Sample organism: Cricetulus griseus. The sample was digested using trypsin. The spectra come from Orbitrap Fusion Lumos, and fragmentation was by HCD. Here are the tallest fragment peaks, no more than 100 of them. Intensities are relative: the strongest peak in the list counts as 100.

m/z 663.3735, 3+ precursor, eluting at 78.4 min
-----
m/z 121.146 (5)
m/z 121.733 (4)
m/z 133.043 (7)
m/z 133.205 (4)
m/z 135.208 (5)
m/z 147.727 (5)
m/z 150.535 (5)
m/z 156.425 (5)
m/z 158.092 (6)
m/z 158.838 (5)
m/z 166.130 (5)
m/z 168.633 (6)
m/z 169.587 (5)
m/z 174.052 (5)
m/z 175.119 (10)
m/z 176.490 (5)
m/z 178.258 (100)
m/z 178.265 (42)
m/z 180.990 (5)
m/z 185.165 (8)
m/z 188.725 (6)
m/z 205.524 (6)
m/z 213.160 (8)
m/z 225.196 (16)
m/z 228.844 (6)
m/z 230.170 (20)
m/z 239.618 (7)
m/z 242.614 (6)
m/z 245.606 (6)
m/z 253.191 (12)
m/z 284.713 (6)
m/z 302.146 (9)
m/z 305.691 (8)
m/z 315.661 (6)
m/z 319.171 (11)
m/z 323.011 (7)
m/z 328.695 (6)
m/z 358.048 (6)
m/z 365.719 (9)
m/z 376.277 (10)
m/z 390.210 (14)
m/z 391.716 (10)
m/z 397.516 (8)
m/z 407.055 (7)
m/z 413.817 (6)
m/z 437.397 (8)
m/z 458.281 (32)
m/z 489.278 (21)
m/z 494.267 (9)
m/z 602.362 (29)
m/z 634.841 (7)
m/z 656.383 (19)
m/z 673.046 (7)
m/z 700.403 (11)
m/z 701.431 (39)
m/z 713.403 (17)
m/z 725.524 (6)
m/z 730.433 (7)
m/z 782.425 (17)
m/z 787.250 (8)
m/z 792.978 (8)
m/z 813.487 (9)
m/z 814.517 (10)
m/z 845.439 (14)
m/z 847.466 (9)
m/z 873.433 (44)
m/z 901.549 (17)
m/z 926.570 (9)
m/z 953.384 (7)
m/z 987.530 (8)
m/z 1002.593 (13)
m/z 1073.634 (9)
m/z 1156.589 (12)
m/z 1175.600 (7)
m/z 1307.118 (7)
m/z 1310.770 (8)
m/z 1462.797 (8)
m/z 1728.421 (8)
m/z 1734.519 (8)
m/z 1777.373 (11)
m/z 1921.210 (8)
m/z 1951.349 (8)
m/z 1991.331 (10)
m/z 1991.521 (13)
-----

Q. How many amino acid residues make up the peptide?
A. Number of residues: 17.

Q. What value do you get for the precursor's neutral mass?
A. A neutral mass of 1987.099 Da follows from (m/z − 1.00728) × 3.

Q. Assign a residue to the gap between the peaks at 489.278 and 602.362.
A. The spacing of 113.084 matches leucine or isoleucine (L/I), whose residue mass is 113.084.

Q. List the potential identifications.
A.
* [+229.1629]-LDPTGC[+57.0215]LTSLVLVASGR (0.99)

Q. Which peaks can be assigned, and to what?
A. [(133.043, "imm C(cam)"), (158.092, "y1-NH3"), (175.119, "y1"), (230.170, "cleaved tag"), (302.146, "y3-NH3"), (319.171, "y3"), (390.210, "y4"), (458.281, "b2"), (489.278, "y5"), (602.362, "y6"), (656.383, "b4"), (701.431, "y7"), (713.403, "b5"), (814.517, "y8"), (845.439, "a6"), (873.433, "b6"), (901.549, "y9"), (1002.593, "y10"), (1156.589, "b9-H2O")]

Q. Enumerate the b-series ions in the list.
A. b2, b4, b5 and b6.

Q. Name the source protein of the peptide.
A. alpha-mannosidase (I79_003606, G3H0F1), residues 724 to 740; it is shared, with other genes numbering 1.